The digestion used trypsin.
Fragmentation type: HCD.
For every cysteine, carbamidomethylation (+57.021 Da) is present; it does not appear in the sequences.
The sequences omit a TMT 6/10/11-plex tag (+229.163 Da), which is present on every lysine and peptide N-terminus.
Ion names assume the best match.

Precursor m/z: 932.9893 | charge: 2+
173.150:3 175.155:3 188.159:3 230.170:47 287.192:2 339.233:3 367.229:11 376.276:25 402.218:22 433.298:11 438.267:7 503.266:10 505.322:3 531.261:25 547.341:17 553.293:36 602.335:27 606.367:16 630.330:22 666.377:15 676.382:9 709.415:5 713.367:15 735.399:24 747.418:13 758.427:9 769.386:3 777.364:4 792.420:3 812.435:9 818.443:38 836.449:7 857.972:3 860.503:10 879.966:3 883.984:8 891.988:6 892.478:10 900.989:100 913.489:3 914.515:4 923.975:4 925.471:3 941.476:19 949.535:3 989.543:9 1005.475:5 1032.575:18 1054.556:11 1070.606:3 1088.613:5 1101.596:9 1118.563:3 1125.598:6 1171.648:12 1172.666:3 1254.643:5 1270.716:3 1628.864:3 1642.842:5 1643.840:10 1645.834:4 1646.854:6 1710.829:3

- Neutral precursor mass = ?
  1863.964 Da, where the mass equals 2 times (m/z − 1.00728).

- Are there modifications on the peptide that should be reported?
  Yes, specifically oxidation on M5.

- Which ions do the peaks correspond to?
  m/z 900.989: prec-CH4SO++
m/z 230.170: intact tag
m/z 602.335: a4
m/z 531.261: b3
m/z 376.276: y1
m/z 630.330: b4
m/z 402.218: b2
m/z 941.476: b7-CH4SO
m/z 547.341: y3
m/z 713.367: b5-CH4SO
m/z 747.418: y5
m/z 1171.648: y9-CH4SO
m/z 433.298: y2
m/z 1054.556: b8-CH4SO
m/z 860.503: y6
m/z 503.266: a3
m/z 676.382: y4
m/z 989.543: y7
m/z 812.435: b6-CH4SO
m/z 1125.598: b9-CH4SO
m/z 1254.643: b10-CH4SO
m/z 1088.613: y8
m/z 1005.475: b7
m/z 777.364: b5
m/z 1270.716: y10-CH4SO
m/z 1118.563: b8
m/z 1070.606: y8-H2O
m/z 287.192: b1

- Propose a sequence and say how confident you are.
  GDEVM(ox)VELAENGK - confident, 99%

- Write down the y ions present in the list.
  y1, y2, y3, y4, y5, y6, y7 and y8.